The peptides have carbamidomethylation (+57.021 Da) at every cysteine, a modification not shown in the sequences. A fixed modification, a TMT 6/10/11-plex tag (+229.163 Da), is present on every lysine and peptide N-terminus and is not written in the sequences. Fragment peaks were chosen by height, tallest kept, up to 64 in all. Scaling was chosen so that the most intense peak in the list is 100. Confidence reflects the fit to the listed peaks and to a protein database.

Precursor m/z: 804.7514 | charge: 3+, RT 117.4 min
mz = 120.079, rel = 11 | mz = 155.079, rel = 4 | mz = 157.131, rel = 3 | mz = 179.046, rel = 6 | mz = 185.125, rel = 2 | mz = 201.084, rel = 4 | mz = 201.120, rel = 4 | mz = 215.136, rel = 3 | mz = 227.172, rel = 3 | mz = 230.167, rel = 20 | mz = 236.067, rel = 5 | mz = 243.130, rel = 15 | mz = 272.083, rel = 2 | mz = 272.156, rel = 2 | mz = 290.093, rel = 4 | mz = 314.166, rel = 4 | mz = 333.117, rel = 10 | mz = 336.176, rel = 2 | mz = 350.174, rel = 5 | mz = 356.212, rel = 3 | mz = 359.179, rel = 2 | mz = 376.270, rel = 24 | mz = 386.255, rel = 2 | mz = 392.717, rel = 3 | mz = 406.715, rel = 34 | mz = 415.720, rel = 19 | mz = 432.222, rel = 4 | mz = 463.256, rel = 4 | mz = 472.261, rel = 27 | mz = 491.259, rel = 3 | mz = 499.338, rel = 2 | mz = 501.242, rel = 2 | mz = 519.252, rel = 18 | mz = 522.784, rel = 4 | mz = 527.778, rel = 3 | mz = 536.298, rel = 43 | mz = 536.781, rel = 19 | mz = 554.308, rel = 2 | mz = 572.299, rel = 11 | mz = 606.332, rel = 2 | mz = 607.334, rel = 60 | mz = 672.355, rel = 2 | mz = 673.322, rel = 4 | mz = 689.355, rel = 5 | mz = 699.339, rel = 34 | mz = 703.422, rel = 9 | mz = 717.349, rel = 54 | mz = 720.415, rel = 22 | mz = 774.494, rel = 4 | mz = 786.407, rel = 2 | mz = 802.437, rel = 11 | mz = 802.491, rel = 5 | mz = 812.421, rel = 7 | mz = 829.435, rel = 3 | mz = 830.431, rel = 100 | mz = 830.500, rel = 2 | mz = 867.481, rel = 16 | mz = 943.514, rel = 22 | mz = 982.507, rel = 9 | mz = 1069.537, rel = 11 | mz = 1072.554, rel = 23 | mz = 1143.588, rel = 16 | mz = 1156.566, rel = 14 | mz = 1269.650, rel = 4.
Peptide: DSSPTLLEALSSDFLACK (0.99)
Modified residues: only the fixed ones; Chemical formula: C100[13C]8H176N22[15N]2O35S; Theoretical neutral mass: 2411.2660 Da; Precursor error: -13.9 ppm; Share of listed intensity explained: 75%; Precursor neutral mass: 2411.232 Da
Interpreted peaks: 120.08 -> imm F; 157.13 -> internal AL-CO; 185.13 -> internal AL; 201.08 -> internal EA; 201.12 -> internal LS; 215.14 -> internal TL; 227.17 -> internal LL; 230.17 -> tag ion; 243.13 -> internal LE; 272.08 -> internal SSD-H2O; 272.16 -> internal ALS; 290.09 -> internal SSD; 314.17 -> internal LEA; 356.21 -> internal LLE; 376.27 -> y1; 432.22 -> b2; 491.26 -> a3; 501.24 -> b3-H2O; 519.25 -> b3; 536.30 -> y2; 554.31 -> internal PTLLE; 607.33 -> y3; 689.36 -> a5; 699.34 -> b5-H2O; 717.35 -> b5; 720.42 -> y4; 802.44 -> a6; 812.42 -> b6-H2O; 830.43 -> b6; 867.48 -> y5; 943.51 -> b7; 982.51 -> y6; 1069.54 -> y7; 1072.55 -> b8; 1143.59 -> b9; 1156.57 -> y8; 1269.65 -> y9

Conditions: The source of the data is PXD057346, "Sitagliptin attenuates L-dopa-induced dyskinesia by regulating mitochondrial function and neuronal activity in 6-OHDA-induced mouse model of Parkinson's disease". The sample was sourced from Mus musculus. Experimental condition: run type: fraction series; material: striatum; mixed conditions: vehicle + L-dopa and sitagliptin + L-dopa; fraction: fraction 09. The protease here was trypsin. Spectra from Orbitrap Exploris 240, fragmentation method HCD.